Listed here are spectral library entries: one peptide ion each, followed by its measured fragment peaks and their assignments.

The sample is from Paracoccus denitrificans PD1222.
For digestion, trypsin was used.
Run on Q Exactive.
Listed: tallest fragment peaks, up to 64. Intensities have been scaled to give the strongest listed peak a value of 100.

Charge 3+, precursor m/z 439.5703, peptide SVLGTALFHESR
mz 110.072 intens 4 = imm H,
mz 112.087 intens 1 = imm R-NH3,
mz 113.071 intens 1,
mz 114.092 intens 7,
mz 120.081 intens 4 = imm F,
mz 130.065 intens 1,
mz 131.082 intens 1 = internal GT-CO,
mz 141.066 intens 2 = internal GT-H2O,
mz 143.118 intens 2 = internal LG-CO,
mz 145.097 intens 2 = internal TA-CO,
mz 157.134 intens 3 = internal AL-CO,
mz 158.093 intens 1 = y1-NH3,
mz 159.078 intens 3 = internal GT,
mz 159.113 intens 100 = a2,
mz 167.082 intens 3,
mz 171.113 intens 5 = internal LG,
mz 173.093 intens 3 = internal TA,
mz 175.119 intens 5 = y1,
mz 185.129 intens 2 = internal AL,
mz 185.165 intens 1,
mz 187.108 intens 24 = b2,
mz 201.124 intens 1,
mz 212.103 intens 11 = internal GTA-H2O,
mz 226.155 intens 1,
mz 230.114 intens 5 = internal GTA,
mz 254.151 intens 5 = internal LGT-H2O,
mz 262.151 intens 11 = y2,
mz 264.629 intens 5 = y4 2+,
mz 266.151 intens 1,
mz 267.109 intens 1 = internal HE,
mz 272.160 intens 4 = internal LGT,
mz 285.135 intens 1 = internal FH,
mz 286.178 intens 1 = internal TAL,
mz 297.193 intens 4,
mz 315.203 intens 3,
mz 325.188 intens 6,
mz 338.164 intens 5 = y5 2+,
mz 343.198 intens 4 = internal LGTA,
mz 387.695 intens 5,
mz 388.188 intens 2,
mz 391.194 intens 6 = y3,
mz 394.706 intens 5 = y6 2+,
mz 408.706 intens 2,
mz 409.708 intens 6,
mz 414.178 intens 1 = internal FHE,
mz 417.711 intens 9,
mz 430.225 intens 5 = y7 2+,
mz 430.722 intens 6,
mz 431.215 intens 2,
mz 471.744 intens 3 = y8-H2O 2+,
mz 480.749 intens 4 = y8 2+,
mz 500.255 intens 3 = y9-H2O 2+,
mz 509.260 intens 10 = y9 2+,
mz 528.253 intens 18 = y4,
mz 556.796 intens 2 = y10-H2O 2+,
mz 565.803 intens 5 = y10 2+,
mz 675.322 intens 28 = y5,
mz 788.405 intens 12 = y6,
mz 859.444 intens 7 = y7,
mz 960.481 intens 2 = y8,
mz 1017.505 intens 4 = y9
Certainty: 0.99